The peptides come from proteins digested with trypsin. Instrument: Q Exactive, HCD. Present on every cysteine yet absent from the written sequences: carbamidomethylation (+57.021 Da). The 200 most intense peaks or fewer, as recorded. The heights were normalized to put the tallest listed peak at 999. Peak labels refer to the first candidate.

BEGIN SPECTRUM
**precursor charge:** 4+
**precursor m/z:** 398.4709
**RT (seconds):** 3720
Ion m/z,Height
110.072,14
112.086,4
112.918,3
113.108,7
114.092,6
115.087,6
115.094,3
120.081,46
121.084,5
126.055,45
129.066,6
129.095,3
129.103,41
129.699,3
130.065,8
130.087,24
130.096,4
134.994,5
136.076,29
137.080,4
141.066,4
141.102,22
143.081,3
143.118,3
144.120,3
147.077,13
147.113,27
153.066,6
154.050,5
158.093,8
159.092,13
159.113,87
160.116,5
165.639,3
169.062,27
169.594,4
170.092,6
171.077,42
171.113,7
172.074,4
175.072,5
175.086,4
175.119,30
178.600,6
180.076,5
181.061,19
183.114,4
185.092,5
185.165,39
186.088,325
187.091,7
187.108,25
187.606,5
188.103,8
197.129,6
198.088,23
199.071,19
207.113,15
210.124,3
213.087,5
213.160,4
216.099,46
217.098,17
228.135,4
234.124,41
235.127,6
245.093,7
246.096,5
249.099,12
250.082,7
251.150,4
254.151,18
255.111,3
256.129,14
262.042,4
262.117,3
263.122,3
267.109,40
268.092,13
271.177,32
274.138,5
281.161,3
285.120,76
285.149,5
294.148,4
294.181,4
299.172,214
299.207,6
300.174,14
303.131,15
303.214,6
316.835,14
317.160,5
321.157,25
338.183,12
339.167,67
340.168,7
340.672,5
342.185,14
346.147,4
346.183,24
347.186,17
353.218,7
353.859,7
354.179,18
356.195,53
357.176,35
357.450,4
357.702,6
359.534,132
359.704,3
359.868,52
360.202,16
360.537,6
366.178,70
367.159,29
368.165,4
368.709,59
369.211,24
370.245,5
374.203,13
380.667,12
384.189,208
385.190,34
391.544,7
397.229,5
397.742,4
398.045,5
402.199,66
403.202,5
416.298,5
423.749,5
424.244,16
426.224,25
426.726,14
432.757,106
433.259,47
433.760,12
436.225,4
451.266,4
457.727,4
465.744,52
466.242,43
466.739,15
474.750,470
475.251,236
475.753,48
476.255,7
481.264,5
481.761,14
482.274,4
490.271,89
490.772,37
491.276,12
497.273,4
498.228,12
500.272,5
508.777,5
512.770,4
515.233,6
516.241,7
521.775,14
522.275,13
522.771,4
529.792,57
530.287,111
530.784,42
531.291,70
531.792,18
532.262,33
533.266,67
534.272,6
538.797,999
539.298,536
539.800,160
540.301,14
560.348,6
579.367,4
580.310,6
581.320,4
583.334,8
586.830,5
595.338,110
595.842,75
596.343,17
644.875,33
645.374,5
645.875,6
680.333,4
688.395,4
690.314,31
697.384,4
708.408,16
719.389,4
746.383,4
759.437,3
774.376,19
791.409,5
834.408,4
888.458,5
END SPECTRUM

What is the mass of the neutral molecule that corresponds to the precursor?
Subtract 1.00728 from the m/z and multiply the result by 4: 1589.854 Da.

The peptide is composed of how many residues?
Residues: 13.

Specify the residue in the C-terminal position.
K = lysine.

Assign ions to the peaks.
147.113 -> y1; 303.214 -> y2; 416.298 -> y3; 579.367 -> y4; 708.408 -> y5; 432.757 -> y6^2; 490.271 -> y7^2; 538.797 -> y8^2; 359.534 -> y8^3; 595.338 -> y9^2; 644.875 -> y10^2; 688.395 -> y11^2; 216.099 -> b2; 303.131 -> b3; 402.199 -> b4; 129.103 -> y1-H2O; 130.087 -> y1-NH3; 423.749 -> y6-H2O^2; 424.244 -> y6-NH3^2; 481.264 -> y7-H2O^2; 481.761 -> y7-NH3^2; 529.792 -> y8-H2O^2; 530.287 -> y8-NH3^2; 586.830 -> y9-NH3^2; 198.088 -> b2-H2O; 199.071 -> b2-NH3; 285.120 -> b3-H2O; 384.189 -> b4-H2O; 497.273 -> b5-H2O; 188.103 -> a2; 374.203 -> a4; 147.077 -> internal SS-CO; 159.113 -> internal SV-CO; 175.072 -> internal SS; 185.092 -> internal PD-CO; 185.165 -> internal VI-CO; 187.108 -> internal SV; 213.087 -> internal PD; 213.160 -> internal VI; 256.129 -> internal SSV-H2O; 274.138 -> internal SSV; 433.259 -> internal YLR; 482.274 -> internal IPDR; 498.228 -> internal PDRE; 774.376 -> internal PDREYL; 112.086 -> imm(R-NH3); 136.076 -> imm(Y); 137.080 -> imm(Y) iso1; 160.116 -> internal SV-CO iso1; 359.868 -> y8^3 iso1; 360.202 -> y8^3 iso2; 360.537 -> y8^3 iso3; 385.190 -> b4-H2O iso1; 403.202 -> b4 iso1; 490.772 -> y7^2 iso1; 491.276 -> y7^2 iso2; 530.784 -> y8-NH3^2 iso1; 539.298 -> y8^2 iso1; 539.800 -> y8^2 iso2; 540.301 -> y8^2 iso3; 595.842 -> y9^2 iso1; 596.343 -> y9^2 iso2; 645.374 -> y10^2 iso1; 645.875 -> y10^2 iso2

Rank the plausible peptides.
QSSVIPDREYLRK [0.99]

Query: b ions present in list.
b2, b3 and b4.

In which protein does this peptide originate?
Pyridoxine-5'-phosphate oxidase (Pnpo, Q91XF0), residues 174 to 186.